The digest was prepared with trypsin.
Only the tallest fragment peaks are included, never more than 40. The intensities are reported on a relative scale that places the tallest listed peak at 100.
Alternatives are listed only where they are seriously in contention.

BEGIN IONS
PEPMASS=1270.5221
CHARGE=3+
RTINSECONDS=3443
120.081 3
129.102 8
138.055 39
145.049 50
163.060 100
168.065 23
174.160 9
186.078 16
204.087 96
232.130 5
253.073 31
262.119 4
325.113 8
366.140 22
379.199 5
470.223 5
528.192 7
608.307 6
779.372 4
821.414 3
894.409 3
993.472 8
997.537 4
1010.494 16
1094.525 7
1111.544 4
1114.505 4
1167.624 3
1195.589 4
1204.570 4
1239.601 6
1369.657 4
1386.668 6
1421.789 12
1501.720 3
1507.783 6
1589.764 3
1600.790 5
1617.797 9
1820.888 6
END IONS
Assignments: y2 +NV (232.130); y3 +F (379.199); y5 +TQ (608.307); y7 +NV (821.414); b9 (1010.494); b10 +T (1111.544); b11 +Q (1239.601); b12 +F (1386.668); b7-H2O (779.372); b8-NH3 (894.409); b9-NH3 (993.472); b10-NH3 (1094.525); b12-NH3 (1369.657); HexNAc fragment (138.055); HexNAc-2H2O (168.065); HexNAc-H2O (186.078); HexNAc (204.087); HexHexNAc (366.140); Hex2HexNAc (528.192); Y0 (1617.797); Y1 (1820.888); internal-FN (262.119); Imm-F (120.081)
First choice: AYTINSFNVTQFNV carrying about 2191 Da of N-glycan of unsettled composition, taking the precursor as the M+1 isotope peak 0.90
Precursor neutral mass: 3808.544 Da